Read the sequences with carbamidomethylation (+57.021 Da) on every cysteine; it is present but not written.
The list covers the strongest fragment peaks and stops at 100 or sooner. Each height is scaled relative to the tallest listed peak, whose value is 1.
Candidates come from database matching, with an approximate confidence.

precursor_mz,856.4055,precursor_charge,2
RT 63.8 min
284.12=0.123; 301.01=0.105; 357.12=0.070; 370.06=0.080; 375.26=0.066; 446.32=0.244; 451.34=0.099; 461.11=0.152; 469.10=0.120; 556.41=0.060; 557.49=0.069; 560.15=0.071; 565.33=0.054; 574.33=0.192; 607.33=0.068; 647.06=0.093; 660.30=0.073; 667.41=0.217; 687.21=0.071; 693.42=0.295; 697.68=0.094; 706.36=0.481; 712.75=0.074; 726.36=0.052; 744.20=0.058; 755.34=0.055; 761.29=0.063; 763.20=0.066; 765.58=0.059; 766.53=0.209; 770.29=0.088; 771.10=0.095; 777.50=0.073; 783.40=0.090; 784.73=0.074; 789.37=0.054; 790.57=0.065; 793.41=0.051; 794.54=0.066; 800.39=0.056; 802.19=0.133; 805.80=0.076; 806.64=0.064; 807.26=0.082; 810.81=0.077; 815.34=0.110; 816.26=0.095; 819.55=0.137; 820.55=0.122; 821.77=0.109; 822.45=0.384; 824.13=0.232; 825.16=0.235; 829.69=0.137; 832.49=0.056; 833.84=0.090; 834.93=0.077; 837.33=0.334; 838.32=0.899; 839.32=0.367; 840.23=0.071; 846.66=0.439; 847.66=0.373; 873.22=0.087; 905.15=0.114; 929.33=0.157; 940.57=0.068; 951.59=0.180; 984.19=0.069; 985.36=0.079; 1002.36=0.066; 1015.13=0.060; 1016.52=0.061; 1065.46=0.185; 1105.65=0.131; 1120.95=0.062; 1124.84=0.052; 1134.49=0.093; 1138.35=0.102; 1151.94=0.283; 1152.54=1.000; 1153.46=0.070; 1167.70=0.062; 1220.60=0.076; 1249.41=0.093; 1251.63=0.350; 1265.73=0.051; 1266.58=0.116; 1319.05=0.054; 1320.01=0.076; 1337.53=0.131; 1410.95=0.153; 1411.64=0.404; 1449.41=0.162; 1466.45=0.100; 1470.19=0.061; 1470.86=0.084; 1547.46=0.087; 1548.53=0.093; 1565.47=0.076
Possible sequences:
  WNCVSNEELQAEVK[Label:13C(6)] (0.98)
Molecular formula: C66[13C]6H112N20O26S
Calculated mass: 1710.7979 Da
Order not fixed by the main ion series: W1-N2, L9-K14
Peak labels:
284.12 b2-NH3
301.01 b2
461.11 b3
560.15 b4
693.42 y6
706.36 y12++
744.20 b6-NH3
761.29 b6
822.45 y7
873.22 b7-NH3
951.59 y8
1002.36 b8-NH3
1065.46 y9
1134.49 y10-H2O
1152.54 y10
1153.46 y10 13C
1251.63 y11
1411.64 y12

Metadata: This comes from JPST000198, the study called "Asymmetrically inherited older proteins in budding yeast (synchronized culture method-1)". The biological material was derived from Saccharomyces cerevisiae. Sample details: material: daughter cells; treatment: alpha-factor synchronization; time: one cell cycle after G1 release; fraction: fraction 3. For digestion, trypsin was used. Run on LTQ Orbitrap. Fragment tolerance: 0.5 m/z.